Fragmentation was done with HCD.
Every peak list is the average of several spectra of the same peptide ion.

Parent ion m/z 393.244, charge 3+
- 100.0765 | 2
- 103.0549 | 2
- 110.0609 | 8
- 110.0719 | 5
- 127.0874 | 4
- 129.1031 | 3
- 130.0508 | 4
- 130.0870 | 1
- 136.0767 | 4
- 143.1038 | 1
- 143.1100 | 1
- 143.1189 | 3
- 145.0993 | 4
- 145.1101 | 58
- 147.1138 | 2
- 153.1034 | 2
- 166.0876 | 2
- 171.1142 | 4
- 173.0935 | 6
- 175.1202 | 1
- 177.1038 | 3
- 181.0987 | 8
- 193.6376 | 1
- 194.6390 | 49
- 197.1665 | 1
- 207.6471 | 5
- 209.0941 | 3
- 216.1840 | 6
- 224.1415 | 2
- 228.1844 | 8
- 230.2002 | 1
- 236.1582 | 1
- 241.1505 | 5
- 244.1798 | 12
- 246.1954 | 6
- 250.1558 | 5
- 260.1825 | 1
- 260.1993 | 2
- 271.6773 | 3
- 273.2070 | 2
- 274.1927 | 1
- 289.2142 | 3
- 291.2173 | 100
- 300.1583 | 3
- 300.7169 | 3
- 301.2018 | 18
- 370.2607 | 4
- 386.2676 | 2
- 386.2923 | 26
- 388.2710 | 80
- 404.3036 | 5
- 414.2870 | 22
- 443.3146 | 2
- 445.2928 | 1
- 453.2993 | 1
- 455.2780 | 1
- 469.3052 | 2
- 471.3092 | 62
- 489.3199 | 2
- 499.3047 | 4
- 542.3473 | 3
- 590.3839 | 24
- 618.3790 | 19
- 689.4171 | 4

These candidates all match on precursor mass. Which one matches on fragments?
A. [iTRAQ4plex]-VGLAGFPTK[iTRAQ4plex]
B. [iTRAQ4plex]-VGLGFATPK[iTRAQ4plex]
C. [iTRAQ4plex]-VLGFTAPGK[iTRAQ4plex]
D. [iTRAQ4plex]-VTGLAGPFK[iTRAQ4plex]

B, peptide [iTRAQ4plex]-VGLGFATPK[iTRAQ4plex]. b and y ions matched in the spectrum: 7 for A, 10 for B, 4 for C and 2 for D.

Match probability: 0.99
Fragment annotation: 143.1189 -> internal GL-CO, 145.0993 -> internal AT-CO, 145.1101 -> whole tag, 171.1142 -> internal GL, 173.0935 -> internal AT, 194.6390 -> y2++, 216.1840 -> a1, 236.1582 -> y3-H2O++, 244.1798 -> b1, 271.6773 -> y4-H2O++, 273.2070 -> a2, 274.1927 -> y1-NH3, 291.2173 -> y1, 301.2018 -> b2, 370.2607 -> y2-H2O, 386.2923 -> a3, 388.2710 -> y2, 414.2870 -> b3, 443.3146 -> a4, 453.2993 -> b4-H2O, 471.3092 -> b4, 489.3199 -> y3, 542.3473 -> y4-H2O, 590.3839 -> a5, 618.3790 -> b5, 689.4171 -> b6